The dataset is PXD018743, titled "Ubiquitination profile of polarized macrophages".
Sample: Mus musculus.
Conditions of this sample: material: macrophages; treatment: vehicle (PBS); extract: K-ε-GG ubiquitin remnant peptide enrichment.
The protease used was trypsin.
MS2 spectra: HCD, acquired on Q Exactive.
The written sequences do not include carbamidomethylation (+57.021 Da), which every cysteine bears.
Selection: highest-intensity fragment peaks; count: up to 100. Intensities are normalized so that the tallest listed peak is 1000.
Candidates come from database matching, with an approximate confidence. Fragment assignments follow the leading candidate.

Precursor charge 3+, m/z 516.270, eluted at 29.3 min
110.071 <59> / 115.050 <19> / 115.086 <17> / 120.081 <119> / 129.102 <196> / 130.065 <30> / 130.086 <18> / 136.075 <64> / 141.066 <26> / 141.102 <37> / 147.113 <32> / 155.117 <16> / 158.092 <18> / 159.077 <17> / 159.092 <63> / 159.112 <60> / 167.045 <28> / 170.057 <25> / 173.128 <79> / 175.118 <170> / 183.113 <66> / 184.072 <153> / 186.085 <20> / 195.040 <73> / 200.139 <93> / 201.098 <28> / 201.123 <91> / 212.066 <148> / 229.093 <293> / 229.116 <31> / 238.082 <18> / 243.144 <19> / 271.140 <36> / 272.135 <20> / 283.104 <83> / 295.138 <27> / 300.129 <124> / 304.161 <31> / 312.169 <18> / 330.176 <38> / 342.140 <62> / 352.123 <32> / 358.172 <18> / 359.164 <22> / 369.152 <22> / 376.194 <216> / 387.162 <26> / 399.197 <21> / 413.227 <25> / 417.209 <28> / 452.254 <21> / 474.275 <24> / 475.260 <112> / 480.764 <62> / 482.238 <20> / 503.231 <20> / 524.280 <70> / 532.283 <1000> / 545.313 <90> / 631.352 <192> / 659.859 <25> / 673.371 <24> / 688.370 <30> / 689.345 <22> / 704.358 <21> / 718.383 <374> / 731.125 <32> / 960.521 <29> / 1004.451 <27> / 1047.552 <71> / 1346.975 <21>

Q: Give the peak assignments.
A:
141.066: internal-AS-H2O
158.092: y1-NH3
159.077: internal-AS
173.128: internal-SL-CO
175.118: y1
183.113: internal-SL-H2O
186.085: internal-NA
201.098: a2
201.123: internal-SL
212.066: b2-NH3
229.093: b2
272.135: a3
283.104: b3-NH3
300.129: b3
312.169: internal-SK(gg)-H2O
330.176: internal-SK(gg)
358.172: internal-GVSN
359.164: y3-NH3
369.152: b4-H2O
376.194: y3
387.162: b4
399.197: internal-SK(gg)S-H2O
417.209: internal-SK(gg)S
475.260: y4
480.764: y8²⁺
482.238: b5-H2O
524.280: y9²⁺
532.283: y5
631.352: y6
659.859: y12²⁺
718.383: y7
960.521: y8
1047.552: y9

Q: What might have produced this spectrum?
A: NNASLSK(gg)SVGVSNR
Confidence in the match: 99%

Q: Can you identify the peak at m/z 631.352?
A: The peak at m/z 631.352 is assigned to y6, which represents the last 6 residues (VGVSNR), charge 1+.

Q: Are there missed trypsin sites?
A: Zero missed sites.